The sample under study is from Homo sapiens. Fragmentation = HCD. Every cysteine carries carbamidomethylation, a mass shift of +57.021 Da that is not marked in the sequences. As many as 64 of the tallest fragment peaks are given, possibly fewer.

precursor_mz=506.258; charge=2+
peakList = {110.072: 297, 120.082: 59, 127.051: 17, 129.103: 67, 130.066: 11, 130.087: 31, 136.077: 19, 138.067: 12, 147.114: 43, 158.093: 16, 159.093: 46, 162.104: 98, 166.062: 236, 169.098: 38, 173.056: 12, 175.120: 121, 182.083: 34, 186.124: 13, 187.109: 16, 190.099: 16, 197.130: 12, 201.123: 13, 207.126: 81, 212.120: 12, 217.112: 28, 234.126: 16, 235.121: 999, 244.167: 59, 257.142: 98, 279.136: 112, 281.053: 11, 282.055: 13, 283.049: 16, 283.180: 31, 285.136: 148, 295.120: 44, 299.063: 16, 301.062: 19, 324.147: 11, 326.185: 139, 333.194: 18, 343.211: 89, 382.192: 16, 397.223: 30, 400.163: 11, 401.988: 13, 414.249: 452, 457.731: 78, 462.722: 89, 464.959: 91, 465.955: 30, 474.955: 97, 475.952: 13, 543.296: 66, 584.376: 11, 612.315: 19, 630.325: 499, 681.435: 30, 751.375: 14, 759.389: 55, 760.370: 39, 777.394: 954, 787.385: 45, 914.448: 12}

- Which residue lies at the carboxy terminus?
  Arginine, R.

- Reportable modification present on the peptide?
  No, there is none to report.

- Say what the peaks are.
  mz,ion
175.12,y(1)
343.21,y(3)
414.25,y(4)
543.30,y(5)
630.33,y(6)
777.39,y(7)
914.45,y(8)
457.73,y(8)^2
235.12,b(2)
382.19,b(3)
158.09,y(1)-NH3
326.19,y(3)-NH3
397.22,y(4)-NH3
612.32,y(6)-H2O
759.39,y(7)-H2O
760.37,y(7)-NH3
217.11,b(2)-H2O
207.13,a(2)
169.10,internal AP
257.14,internal HF-CO
285.14,internal HF
110.07,immonium H
120.08,immonium F

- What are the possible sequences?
  PHFSEAPAR
Chance of being right: 99%
Other possibilities: nothing close

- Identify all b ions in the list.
  b2 and b3.